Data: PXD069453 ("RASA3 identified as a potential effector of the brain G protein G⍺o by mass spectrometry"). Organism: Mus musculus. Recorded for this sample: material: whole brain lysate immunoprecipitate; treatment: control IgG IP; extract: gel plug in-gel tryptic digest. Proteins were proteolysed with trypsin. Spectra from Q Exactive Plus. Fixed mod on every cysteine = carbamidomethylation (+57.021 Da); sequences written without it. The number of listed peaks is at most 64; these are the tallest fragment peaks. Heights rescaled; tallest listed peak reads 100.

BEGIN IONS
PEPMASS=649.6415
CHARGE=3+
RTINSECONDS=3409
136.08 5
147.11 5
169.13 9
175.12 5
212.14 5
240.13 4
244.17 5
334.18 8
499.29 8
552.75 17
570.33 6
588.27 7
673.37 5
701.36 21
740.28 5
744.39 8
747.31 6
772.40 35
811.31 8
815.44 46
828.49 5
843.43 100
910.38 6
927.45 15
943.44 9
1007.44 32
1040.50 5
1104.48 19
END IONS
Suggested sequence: RQSESIAAPPVASEDM[Oxidation]DK - 99%
Modifications: oxidation on M16
Bonds covered: 9 of 17
Protein's organism: Mus musculus
Order taken from the database: R1-S5, S13-D17
Identified fragments:
ion	m/z
b8	843.43
a8	815.44
b7	772.40
y9	1007.44
b6	701.36
y10	1104.48
y10^2	552.75
y9-64	943.44
y7	811.31
b5	588.27
y8	910.38
y1	147.11
y6	740.28
a6	673.37
int AAP	240.13